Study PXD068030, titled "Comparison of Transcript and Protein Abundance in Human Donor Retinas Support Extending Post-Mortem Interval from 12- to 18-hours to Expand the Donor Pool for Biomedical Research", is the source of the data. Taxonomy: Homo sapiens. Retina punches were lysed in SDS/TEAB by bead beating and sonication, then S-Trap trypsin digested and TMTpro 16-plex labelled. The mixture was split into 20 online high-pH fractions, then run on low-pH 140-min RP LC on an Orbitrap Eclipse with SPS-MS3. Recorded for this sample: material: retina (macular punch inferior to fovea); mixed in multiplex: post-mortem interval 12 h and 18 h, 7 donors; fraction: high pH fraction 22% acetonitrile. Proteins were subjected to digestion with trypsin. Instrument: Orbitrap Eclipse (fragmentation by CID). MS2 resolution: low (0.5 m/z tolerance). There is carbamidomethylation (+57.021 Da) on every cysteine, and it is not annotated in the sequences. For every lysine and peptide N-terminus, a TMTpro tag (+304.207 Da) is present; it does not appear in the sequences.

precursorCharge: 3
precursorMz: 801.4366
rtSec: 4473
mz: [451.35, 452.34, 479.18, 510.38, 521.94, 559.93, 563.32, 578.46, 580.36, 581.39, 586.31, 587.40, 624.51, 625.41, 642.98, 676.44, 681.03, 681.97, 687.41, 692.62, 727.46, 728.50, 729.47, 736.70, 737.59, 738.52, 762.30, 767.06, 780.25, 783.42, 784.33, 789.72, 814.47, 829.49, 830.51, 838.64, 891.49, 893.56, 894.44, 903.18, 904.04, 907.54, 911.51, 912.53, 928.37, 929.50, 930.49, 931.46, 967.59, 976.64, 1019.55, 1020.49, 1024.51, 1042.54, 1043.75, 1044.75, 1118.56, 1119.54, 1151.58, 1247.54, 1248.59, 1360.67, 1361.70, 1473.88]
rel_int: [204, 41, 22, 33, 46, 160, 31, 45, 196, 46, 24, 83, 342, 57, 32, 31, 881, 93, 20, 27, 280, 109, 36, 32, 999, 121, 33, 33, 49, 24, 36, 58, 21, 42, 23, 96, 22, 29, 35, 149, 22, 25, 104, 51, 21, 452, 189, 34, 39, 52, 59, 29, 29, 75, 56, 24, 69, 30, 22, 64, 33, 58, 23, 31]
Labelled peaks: 451.35: y1 +K, 580.36: y2 +E, 727.46: y3 +F, 814.47: y4 +S, 929.50: y5 +N[+0.9840], 1042.54: y6 +L, 578.46: y7^2+ +L, 642.98: y8^2+ +E, 692.62: y9^2+ +V, 676.44: b3 +EEL, 891.49: b5 +QS, 1019.55: b6 +Q, 1118.56: b7 +V, 559.93: b7^2+, 624.51: b8^2+ +E, 1360.67: b9 +L, 681.03: b9^2+, 1473.88: b10 +L, 737.59: b10^2+, 838.64: b12^2+ +N[+0.9840]S, 829.49: b12-H2O^2+, 903.18: b13-H2O^2+, 911.51: y5-H2O or y13-H2O^2+, 452.34: y1 iso1, 581.39: y2 iso1, 728.50: y3 iso1, 930.49: y5 iso1, 1020.49: b6 iso1, 1119.54: b7 iso1, 1361.70: b9 iso1
Proposed sequence: EELQSQVELLN[+0.9840]SFEK [99%]
Monoisotopic mass: 2401.2874 Da
Intensity explained: 78%
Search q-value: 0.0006
From protein: Tripeptidyl-peptidase 2 (TPP2, P29144)
Position in protein: 172-186
Residues whose order the peaks leave open: E1-L3, Q4-S5